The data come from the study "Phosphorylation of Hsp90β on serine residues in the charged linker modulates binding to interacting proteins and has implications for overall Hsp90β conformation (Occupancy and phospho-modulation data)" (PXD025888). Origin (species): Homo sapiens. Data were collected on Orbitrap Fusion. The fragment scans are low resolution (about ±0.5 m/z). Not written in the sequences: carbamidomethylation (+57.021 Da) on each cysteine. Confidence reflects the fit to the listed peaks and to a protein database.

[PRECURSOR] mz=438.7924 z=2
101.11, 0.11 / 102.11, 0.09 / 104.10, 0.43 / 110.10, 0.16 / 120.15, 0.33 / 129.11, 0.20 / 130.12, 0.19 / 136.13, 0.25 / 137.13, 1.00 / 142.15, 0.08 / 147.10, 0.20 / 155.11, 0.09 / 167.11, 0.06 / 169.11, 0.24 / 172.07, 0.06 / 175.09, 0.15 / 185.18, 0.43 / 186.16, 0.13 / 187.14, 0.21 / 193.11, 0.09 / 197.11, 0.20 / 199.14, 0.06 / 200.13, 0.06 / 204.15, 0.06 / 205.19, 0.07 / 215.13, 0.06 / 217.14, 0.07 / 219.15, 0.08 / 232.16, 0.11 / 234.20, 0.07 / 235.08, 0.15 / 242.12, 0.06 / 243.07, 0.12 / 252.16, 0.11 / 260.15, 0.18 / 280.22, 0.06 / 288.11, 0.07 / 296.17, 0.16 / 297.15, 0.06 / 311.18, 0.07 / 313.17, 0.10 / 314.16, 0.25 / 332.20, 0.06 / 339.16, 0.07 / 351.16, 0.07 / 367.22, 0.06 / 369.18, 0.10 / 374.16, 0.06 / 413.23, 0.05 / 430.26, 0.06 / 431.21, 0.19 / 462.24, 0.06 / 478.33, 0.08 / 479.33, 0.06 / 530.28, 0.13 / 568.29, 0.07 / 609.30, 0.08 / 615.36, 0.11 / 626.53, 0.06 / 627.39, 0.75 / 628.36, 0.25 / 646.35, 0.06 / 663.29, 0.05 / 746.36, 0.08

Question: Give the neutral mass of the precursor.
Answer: Take the m/z, subtract 1.00728, multiply what remains by 2, and you get 875.570 Da.

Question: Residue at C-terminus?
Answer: R, that is, arginine.

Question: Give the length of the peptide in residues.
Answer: Length: 7 residues.

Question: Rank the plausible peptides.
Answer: K[Label:13C(6)15N(2)]IPVVFR[Label:13C(6)15N(4)]
Reliability: 99%
Competing matches: none close

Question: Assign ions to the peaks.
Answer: 120.15 (imm F), 167.11 (y1-H2O), 185.18 (y1), 232.16 (b2-H2O), 314.16 (y2-H2O or y5++), 332.20 (y2), 413.23 (y3-H2O), 431.21 (y3), 530.28 (y4), 627.39 (y5), 628.36 (y5 13C)

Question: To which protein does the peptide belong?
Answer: S-formylglutathione hydrolase (ESD, P10768), residues 247 to 253.

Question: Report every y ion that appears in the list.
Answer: y1, y2, y3, y4 and y5.